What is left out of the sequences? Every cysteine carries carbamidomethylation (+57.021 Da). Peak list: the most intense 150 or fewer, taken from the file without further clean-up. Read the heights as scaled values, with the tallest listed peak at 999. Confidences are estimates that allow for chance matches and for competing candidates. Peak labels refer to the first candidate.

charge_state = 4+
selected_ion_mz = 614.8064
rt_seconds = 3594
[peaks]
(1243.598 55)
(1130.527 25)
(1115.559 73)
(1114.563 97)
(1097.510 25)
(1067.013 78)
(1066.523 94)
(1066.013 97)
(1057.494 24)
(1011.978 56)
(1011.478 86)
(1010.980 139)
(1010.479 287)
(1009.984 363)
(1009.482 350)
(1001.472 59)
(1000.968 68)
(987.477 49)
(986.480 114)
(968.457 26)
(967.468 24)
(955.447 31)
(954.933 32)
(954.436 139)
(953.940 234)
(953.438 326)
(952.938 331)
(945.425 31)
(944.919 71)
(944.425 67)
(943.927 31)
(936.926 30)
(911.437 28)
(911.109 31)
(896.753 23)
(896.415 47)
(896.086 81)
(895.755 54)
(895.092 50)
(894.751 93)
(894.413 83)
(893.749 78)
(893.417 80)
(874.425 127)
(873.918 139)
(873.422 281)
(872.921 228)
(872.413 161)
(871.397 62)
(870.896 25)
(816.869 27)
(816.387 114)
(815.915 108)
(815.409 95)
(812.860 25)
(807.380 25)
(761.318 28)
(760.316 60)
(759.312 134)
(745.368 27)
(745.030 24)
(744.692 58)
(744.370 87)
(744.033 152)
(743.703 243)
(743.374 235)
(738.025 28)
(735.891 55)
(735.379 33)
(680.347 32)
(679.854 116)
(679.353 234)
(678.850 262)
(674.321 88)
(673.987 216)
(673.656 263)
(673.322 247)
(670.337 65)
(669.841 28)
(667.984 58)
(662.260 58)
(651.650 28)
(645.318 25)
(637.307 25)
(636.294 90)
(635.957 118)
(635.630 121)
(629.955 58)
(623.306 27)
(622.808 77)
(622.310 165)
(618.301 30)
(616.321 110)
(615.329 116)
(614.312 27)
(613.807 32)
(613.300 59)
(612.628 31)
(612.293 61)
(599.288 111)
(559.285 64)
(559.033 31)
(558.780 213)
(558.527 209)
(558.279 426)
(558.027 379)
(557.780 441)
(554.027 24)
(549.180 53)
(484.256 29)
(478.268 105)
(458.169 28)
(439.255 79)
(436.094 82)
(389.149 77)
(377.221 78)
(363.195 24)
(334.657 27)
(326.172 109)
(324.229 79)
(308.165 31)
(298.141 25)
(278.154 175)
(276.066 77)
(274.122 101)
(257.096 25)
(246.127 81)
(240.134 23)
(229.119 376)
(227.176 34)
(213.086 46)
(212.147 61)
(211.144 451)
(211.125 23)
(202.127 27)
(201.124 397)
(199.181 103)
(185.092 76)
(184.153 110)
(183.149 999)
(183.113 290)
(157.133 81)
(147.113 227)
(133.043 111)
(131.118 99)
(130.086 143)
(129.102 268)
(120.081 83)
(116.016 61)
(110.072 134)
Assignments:
147.11: y1 +K
278.15: y2 +M
377.22: y3 +V
478.27: y4 +T
308.17: y5²⁺ +H
743.37: y6 +Q
872.41: y7 +E
986.48: y8 +N
1114.56: y9 +K
557.78: y9²⁺
1243.60: y10 +E
622.31: y10²⁺
678.85: y11²⁺ +L
735.38: y12²⁺ +I
815.41: y13²⁺ +C
872.92: y14²⁺ +D
952.94: y15²⁺ +C
635.63: y15³⁺
1009.48: y16²⁺ +L
673.32: y16³⁺
1066.01: y17²⁺ +I
229.12: b2 +LD
326.17: b3 +P
439.26: b4 +I
129.10: y1-H2O
130.09: y1-NH3
363.20: y6-H2O²⁺
968.46: y8-H2O
669.84: y11-H2O²⁺
670.34: y11-NH3²⁺
943.93: y15-H2O²⁺
944.43: y15-NH3²⁺
1000.97: y16-NH3²⁺
1057.49: y17-NH3²⁺
201.12: a2
183.15: internal PI-CO
185.09: internal DP-CO
199.18: internal IL-CO
211.14: internal PI
213.09: internal DP
227.18: internal IL
246.13: internal LC-CO
274.12: internal LC
276.07: internal CD
324.23: internal PIL
389.15: internal LCD
436.09: internal CDC
484.26: internal PILC
549.18: internal LCDC
599.29: internal PILCD
759.31: internal PILCDC
110.07: imm. H
133.04: imm. C(cam)
184.15: internal PI-CO isotope
202.13: a2 isotope
212.15: internal PI isotope
558.28: y9²⁺ isotope
558.78: y9²⁺ 2nd isotope
559.29: y9²⁺ 3rd isotope
622.81: y10²⁺ isotope
623.31: y10²⁺ 2nd isotope
673.66: y16³⁺ isotope
673.99: y16³⁺ 2nd isotope
674.32: y16³⁺ 3rd isotope
679.35: y11²⁺ isotope
679.85: y11²⁺ 2nd isotope
760.32: internal PILCDC isotope
761.32: internal PILCDC 2nd isotope
815.92: y13²⁺ isotope
873.42: y14²⁺ isotope
873.92: y14²⁺ 2nd isotope
874.43: y14²⁺ 3rd isotope
944.92: y15-NH3²⁺ isotope
945.43: y15-NH3²⁺ 2nd isotope
953.44: y15²⁺ isotope
953.94: y15²⁺ 2nd isotope
954.44: y15²⁺ 3rd isotope
987.48: y8 isotope
1001.47: y16-NH3²⁺ isotope
1009.98: y16²⁺ isotope
1010.48: y16²⁺ 2nd isotope
1010.98: y16²⁺ 3rd isotope
1066.52: y17²⁺ isotope
1115.56: y9 isotope
Interpretation: LDPILCDCILEKNEQHTVMK (0.99)
Modified residues: only the fixed ones; Calculated mass: 2455.1909 Da; Explained intensity: 74%; Bonds covered: 18 of 19; Taxon: Homo sapiens; Measured neutral mass: 2455.196 Da

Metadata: The sample is from Homo sapiens. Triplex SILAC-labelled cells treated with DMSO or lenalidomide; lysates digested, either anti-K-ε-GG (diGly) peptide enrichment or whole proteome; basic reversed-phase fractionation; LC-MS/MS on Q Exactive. Sample details: extract: whole proteome; method: triplex SILAC (light/medium/heavy), basic reversed-phase fractionation, Q Exactive; silac mix: light DMSO, medium lenalidomide 1 uM, heavy lenalidomide 10 uM; fraction: 04. The protein sample was treated with trypsin for digestion. MS2 fragmentation method: HCD.